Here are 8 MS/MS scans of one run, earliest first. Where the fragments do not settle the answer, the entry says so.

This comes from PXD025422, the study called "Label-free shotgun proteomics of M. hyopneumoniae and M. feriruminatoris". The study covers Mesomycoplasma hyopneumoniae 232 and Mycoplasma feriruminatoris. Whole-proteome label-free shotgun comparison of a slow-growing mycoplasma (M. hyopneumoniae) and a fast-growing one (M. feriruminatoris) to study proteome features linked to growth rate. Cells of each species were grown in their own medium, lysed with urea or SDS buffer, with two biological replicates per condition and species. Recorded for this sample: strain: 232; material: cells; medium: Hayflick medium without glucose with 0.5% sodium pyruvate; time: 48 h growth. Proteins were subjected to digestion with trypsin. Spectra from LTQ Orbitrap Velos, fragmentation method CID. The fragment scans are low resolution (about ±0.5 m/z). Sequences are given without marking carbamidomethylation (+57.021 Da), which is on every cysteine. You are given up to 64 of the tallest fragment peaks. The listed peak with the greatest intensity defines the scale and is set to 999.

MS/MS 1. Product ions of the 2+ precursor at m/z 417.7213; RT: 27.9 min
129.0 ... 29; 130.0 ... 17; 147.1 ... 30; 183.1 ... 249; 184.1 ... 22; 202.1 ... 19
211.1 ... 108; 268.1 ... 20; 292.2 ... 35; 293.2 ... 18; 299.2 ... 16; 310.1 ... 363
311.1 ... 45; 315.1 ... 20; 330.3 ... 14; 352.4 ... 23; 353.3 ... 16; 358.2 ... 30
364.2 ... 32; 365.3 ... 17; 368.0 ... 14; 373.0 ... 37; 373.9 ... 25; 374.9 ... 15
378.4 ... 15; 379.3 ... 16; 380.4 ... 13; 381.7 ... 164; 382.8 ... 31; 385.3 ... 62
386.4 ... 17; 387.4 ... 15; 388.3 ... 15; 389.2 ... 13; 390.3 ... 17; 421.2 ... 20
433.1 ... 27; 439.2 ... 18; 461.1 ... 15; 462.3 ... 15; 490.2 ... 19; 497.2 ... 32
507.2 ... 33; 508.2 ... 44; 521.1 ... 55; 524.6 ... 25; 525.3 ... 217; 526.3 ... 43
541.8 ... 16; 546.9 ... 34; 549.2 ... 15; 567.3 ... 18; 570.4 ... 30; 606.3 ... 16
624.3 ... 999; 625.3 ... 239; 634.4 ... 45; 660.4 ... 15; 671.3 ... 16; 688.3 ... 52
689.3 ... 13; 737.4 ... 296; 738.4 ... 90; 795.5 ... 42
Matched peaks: 147.1 [y1 +K], 310.1 [y2 +Y], 624.3 [y5 +GQE], 737.4 [y6 +L], 211.1 [b2 +PL], 525.3 [b5 +GQE], 688.3 [b6 +Y], 129.0 [y1-H2O], 292.2 [y2-H2O], 421.2 [y3-H2O], 507.2 [b5-H2O], 508.2 [b5-NH3], 183.1 [a2], 526.3 [b5 13C], 625.3 [y5 13C], 689.3 [b6 13C], 738.4 [y6 13C]
Top candidate: PLGQEYK (near certain, 99%)

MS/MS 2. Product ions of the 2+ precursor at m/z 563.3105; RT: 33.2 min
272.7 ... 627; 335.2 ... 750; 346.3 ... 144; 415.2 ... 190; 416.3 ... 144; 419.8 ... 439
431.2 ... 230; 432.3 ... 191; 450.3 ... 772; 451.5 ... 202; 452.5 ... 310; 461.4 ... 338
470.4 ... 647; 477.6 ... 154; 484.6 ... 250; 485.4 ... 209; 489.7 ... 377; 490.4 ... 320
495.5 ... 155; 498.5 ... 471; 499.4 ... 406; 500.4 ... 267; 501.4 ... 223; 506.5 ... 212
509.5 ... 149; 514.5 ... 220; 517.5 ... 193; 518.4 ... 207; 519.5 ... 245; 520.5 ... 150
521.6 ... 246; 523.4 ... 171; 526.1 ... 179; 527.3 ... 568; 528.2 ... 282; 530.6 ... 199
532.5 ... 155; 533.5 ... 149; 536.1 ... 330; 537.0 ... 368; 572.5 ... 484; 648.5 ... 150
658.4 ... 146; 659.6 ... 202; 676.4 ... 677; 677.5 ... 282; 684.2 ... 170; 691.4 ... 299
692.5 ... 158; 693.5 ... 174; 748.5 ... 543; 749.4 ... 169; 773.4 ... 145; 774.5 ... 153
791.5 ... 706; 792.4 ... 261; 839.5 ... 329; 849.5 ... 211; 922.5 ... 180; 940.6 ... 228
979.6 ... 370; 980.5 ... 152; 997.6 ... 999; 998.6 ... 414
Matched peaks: 335.2 [y3 +STK], 676.4 [y6 +IIN[+0.9840]], 839.5 [y7 +Y], 940.6 [y8 +T], 997.6 [y9 +G], 791.5 [b7], 979.6 [b9 +ST], 922.5 [y8-H2O], 773.4 [b7-H2O], 774.5 [b7-NH3], 648.5 [a6], 450.3 [y4 or b4], 490.4 [b9 2+ or y9-H2O 2+], 658.4 [b6-H2O or y6-H2O], 677.5 [y6 13C], 792.4 [b7 13C], 998.6 [y9 13C]
Top candidate: KGTYIIN[+0.9840]STK (very likely, 95%)

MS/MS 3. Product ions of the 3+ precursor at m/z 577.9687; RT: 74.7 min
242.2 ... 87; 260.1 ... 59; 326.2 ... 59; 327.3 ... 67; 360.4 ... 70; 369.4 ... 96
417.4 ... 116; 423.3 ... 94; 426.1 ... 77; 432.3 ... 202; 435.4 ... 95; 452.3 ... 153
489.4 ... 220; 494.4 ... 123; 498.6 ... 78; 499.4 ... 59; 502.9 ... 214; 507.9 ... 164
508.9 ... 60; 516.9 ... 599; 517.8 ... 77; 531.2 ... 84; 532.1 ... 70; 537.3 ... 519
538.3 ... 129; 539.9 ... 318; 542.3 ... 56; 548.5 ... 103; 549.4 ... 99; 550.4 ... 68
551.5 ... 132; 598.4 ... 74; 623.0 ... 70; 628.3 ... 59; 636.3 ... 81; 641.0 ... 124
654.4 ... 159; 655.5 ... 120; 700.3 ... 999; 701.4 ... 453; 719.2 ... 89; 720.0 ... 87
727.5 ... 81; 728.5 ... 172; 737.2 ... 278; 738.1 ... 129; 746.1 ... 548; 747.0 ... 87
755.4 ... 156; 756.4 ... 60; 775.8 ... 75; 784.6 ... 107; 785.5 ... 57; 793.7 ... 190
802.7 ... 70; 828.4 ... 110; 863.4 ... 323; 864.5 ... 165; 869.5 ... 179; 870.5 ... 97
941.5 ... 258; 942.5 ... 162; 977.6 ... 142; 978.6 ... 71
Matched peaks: 260.1 [y2 +LK], 423.3 [y3 +Y], 537.3 [y4 +N], 700.3 [y5 +Y], 863.4 [y6 +Y], 432.3 [y6 2+], 977.6 [y7 +N], 489.4 [y7 2+], 539.9 [y8 2+ +T], 641.0 [y10 2+ +N[+0.9840]S], 746.1 [y12 2+ +PL], 802.7 [y13 2+ +L], 242.2 [b2 +KL], 452.3 [b4 +PL], 654.4 [b6 +N[+0.9840]S], 755.4 [b7 +T], 869.5 [b8 +N], 435.4 [b8 2+], 516.9 [b9 2+ +Y], 598.4 [b10 2+ +Y], 636.3 [b6-H2O], 369.4 [b7-H2O 2+], 507.9 [b9-H2O 2+], 784.6 [b13-H2O 2+], 793.7 [b13 2+ or y13-H2O 2+], 538.3 [y4 13C], 701.4 [y5 13C], 756.4 [b7 13C], 864.5 [y6 13C], 870.5 [b8 13C], 978.6 [y7 13C]
Top candidate: KLPLN[+0.9840]STNYYNYLK (very likely, 95%)

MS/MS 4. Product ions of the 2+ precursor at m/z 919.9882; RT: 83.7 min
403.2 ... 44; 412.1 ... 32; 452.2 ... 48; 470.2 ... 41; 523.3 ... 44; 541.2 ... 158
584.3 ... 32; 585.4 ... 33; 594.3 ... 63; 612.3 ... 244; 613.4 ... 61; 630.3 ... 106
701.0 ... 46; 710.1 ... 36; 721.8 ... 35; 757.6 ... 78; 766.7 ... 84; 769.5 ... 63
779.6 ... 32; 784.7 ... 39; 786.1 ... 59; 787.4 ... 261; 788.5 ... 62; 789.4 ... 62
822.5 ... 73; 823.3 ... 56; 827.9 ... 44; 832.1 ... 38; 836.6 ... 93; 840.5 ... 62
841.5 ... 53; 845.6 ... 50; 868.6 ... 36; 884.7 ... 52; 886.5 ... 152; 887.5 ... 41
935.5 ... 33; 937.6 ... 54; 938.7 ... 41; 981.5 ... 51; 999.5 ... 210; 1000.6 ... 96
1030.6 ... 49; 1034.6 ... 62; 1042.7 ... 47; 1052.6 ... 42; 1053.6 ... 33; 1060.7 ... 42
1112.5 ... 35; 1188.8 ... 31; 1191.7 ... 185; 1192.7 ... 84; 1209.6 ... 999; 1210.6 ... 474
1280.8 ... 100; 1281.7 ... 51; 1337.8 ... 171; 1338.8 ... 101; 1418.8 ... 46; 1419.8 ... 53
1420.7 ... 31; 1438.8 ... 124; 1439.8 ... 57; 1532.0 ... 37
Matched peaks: 787.4 [y7], 886.5 [y8 +V], 999.5 [y9 +L], 1209.6 [y11 +PI], 1280.8 [y12 +A], 1337.8 [y13 +G], 1438.8 [y14 +T], 884.7 [y17 2+ +SIE], 630.3 [b7], 840.5 [b9 +PI], 1052.6 [b11 +LV], 1418.8 [b14 +HTQ], 1532.0 [b15 +L], 766.7 [b15 2+], 403.2 [y4-H2O], 769.5 [y7-H2O], 981.5 [y9-H2O], 1191.7 [y11-H2O], 541.2 [b6-H2O], 612.3 [b7-H2O], 822.5 [b9-H2O], 935.5 [b10-H2O], 1034.6 [b11-H2O], 836.6 [b17-H2O 2+], 788.5 [y7 13C], 887.5 [y8 13C], 1000.6 [y9 13C], 1053.6 [b11 13C], 1192.7 [y11-H2O 13C], 1210.6 [y11 13C], 1281.7 [y12 13C], 1338.8 [y13 13C], 1439.8 [y14 13C]
Top candidate: ASIETGAPILVHTQLGTM (near certain, 99%)

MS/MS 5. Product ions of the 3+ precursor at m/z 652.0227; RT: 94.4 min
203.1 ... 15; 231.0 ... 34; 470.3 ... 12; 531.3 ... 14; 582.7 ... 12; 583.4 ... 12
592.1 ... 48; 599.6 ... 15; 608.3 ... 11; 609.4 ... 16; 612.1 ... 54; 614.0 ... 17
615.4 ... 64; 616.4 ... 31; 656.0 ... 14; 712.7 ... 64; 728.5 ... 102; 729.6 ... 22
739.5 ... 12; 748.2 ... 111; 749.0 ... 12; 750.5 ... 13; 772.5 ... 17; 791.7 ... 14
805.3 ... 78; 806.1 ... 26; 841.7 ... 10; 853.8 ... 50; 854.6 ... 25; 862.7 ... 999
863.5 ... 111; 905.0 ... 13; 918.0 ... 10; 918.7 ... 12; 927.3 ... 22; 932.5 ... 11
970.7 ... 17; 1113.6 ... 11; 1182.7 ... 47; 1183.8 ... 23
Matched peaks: 615.4 [y5], 728.5 [y6 +L], 970.7 [y8 +EI], 1182.7 [y10 +PD], 592.1 [y10 2+], 712.7 [y12 2+ +IK], 748.2 [y13 2+ +A], 805.3 [y14 2+ +N[+0.9840]], 862.7 [y15 2+ +N], 927.3 [y16 2+ +E], 231.0 [b2 +TE], 531.3 [b5 +NN[+0.9840]A], 1113.6 [b10], 616.4 [y5 13C], 729.6 [y6 13C], 1183.8 [y10 13C]
Top candidate: TENN[+0.9840]AIKPDEILNQILK (toss-up, 60%) / TEN[+0.9840]NAIKPDEILNQILK (long shot, 35%)
Positional isomers that this scan does not fully resolve.

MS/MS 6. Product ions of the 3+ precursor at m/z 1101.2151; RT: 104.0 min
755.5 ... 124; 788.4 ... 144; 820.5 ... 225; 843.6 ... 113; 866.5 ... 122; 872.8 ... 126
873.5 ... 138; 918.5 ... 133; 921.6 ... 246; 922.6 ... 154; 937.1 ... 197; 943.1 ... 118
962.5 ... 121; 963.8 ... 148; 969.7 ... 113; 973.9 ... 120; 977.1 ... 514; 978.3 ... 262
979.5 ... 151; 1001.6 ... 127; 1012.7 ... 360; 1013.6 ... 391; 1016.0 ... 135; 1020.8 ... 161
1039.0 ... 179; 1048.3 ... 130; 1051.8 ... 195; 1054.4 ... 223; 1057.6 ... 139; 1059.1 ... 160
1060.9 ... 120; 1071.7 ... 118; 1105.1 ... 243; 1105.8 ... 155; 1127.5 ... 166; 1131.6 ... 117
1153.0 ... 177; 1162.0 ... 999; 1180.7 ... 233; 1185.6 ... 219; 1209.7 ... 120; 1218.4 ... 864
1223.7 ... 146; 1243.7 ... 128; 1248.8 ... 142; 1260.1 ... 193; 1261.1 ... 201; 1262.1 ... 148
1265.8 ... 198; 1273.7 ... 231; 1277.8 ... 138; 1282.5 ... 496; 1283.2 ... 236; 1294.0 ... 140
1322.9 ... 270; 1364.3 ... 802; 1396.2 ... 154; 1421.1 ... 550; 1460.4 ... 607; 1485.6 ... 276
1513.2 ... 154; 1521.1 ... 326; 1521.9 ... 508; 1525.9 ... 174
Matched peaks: 820.5 [y7], 921.6 [y8 +T], 1020.8 [y9 +V], 1265.8 [y11 +NM], 1322.9 [y12 +G], 977.1 [y18 2+], 1012.7 [y19 2+ +A], 1105.8 [y21 2+ +GQ[+0.9840]], 1162.0 [y22 2+ +I], 1218.4 [y23 2+ +I], 1282.5 [y24 2+ +Q], 1364.3 [y25 2+ +Y], 1421.1 [y26 2+ +N], 1521.1 [y28 2+ +AE], 866.5 [b7], 979.5 [b8 +I], 962.5 [b8-NH3], 1131.6 [b10-H2O], 922.6 [y8 13C]
Top candidate: FLAENYQIIGQ[+0.9840]AGGSDQWGNMVTGLDFIKK (long shot, 35%) / FLAENYQIIGQAGGSDQ[+0.9840]WGNMVTGLDFIKK (long shot, 20%) / FLAENYQIIGQAGGSDQWGN[+0.9840]MVTGLDFIKK (long shot, 20%) / none of these (long shot, 25%)
Positional isomers that this scan does not fully resolve.

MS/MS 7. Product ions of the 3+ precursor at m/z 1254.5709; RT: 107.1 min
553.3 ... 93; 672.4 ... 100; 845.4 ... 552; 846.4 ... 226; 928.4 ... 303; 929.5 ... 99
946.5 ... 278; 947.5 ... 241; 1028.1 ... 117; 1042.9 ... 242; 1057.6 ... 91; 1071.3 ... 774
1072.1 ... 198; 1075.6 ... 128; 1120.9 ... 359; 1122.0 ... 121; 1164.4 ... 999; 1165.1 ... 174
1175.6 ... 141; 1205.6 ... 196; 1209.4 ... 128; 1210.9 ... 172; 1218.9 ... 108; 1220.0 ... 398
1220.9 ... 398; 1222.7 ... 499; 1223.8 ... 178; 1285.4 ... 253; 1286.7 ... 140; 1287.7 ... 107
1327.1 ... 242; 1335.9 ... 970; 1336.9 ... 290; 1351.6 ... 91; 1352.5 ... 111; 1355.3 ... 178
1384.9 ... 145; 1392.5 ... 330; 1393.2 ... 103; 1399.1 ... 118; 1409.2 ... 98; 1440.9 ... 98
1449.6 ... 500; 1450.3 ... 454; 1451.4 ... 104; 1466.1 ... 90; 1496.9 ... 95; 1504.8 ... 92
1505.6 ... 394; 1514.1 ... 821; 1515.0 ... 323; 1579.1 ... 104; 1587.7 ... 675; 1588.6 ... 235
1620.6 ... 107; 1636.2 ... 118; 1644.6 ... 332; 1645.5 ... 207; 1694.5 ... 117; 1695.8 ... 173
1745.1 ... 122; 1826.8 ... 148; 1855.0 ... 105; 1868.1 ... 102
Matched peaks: 845.4 [y7], 946.5 [y8 +T], 1075.6 [y9 +E], 1222.7 [y10 +F], 1351.6 [y11 +E], 1855.0 [y15], 1042.9 [y17 2+ +N[+0.9840]D], 1120.9 [y19 2+ +VG], 1164.4 [y20 2+ +S], 1285.4 [y22 2+ +IE], 1392.5 [y24 2+ +LT], 1449.6 [y25 2+ +N], 1514.1 [y26 2+ +E], 1587.7 [y27 2+ +F], 1644.6 [y28 2+ +N], 1028.1 [b19 2+], 1205.6 [y10-NH3], 1440.9 [y25-H2O 2+], 1175.6 [b11-NH3], 1504.8 [b14-NH3], 928.4 [y15 2+ or y8-H2O], 1071.3 [y18 2+ or b20 2+], 1223.8 [y10 13C]
Top candidate: IDGSTNFENLTIESVGN[+0.9840]DFSRLEFETPNEDDQK (toss-up, 55%) / IDGSTNFENLTIESVGNDFSRLEFETPN[+0.9840]EDDQK (long shot, 5%) / none of these (toss-up, 40%)
Positional isomers that this scan does not fully resolve.

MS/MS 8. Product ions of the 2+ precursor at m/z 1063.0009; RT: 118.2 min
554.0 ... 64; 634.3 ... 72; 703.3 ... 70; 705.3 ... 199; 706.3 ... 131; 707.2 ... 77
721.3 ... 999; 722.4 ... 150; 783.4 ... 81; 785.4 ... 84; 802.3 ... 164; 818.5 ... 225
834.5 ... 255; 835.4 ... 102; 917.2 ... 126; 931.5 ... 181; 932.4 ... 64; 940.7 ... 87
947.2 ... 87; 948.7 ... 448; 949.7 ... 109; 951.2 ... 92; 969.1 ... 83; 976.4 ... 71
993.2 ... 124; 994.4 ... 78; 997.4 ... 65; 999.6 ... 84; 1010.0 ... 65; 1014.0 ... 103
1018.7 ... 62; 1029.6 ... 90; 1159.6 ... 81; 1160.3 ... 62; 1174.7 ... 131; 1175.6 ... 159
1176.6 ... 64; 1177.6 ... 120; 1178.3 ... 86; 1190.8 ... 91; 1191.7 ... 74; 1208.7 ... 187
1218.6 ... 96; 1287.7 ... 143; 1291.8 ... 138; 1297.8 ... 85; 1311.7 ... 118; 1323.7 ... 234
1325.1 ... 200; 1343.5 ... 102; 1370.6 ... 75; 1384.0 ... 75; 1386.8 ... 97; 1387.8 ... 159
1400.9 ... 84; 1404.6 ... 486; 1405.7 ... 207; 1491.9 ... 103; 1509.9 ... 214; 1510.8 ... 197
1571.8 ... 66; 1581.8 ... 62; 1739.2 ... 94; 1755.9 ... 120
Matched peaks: 721.3 [y6], 834.5 [y7 +L], 948.7 [y8 +N], 1208.7 [y10 +FL], 1323.7 [y11 +D], 1509.9 [y12 +W], 802.3 [b7], 917.2 [b8 +D], 1177.6 [b10 +FL], 1291.8 [b11 +N], 1404.6 [b12 +L], 703.3 [y6-H2O], 931.5 [y8-NH3], 785.4 [b7-NH3], 1159.6 [b10-H2O], 1160.3 [b10-NH3], 1386.8 [b12-H2O], 1571.8 [b14-NH3], 722.4 [y6 13C], 835.4 [y7 13C], 932.4 [y8-NH3 13C], 949.7 [y8 13C], 1405.7 [b12 13C], 1510.8 [y12 13C]
Top candidate: DSNADIWDFLNLPSNFEK (very likely, 90%)